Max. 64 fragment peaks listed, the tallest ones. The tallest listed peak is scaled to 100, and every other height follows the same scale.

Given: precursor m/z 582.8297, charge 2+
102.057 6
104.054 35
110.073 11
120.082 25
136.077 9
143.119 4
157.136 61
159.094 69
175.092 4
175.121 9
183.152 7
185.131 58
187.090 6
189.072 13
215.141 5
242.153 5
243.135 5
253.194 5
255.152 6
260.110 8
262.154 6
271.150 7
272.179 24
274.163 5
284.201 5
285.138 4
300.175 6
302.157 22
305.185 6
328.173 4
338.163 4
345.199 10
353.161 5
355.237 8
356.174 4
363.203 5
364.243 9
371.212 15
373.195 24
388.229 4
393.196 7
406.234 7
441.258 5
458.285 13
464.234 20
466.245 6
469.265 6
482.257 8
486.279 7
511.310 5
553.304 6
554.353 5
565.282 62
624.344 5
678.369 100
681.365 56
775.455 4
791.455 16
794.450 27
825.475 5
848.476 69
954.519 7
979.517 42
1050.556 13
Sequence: ALWIGAFTGTK
Confidence: firm
Lower-ranked matches: none found
Mods: none
Formula: C56H85N13O14
Theoretical neutral mass: 1163.6339 Da
Share of listed intensity explained: 34%
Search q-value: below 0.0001
Neutral mass: 1163.645 Da
Order not fixed by the main ion series: A1-L2, G9-K11
Peak labels: 120.082: F immonium; 157.136: a2; 159.094: W immonium; 185.131: b2; 242.153: internal IGA; 305.185: y3; 371.212: b3; 406.234: y4; 482.257: y9-NH3 2+; 553.304: y5; 624.344: y6; 681.365: y7; 794.450: y8

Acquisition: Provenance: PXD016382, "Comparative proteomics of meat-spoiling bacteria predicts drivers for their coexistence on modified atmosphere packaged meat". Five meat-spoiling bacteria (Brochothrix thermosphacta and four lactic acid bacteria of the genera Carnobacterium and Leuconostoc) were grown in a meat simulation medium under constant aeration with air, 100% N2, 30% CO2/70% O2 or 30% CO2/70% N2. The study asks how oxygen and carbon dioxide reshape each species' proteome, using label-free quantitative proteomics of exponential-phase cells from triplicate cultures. Protease used: trypsin. The instrument was Q Exactive HF-X, and the fragmentation method was HCD.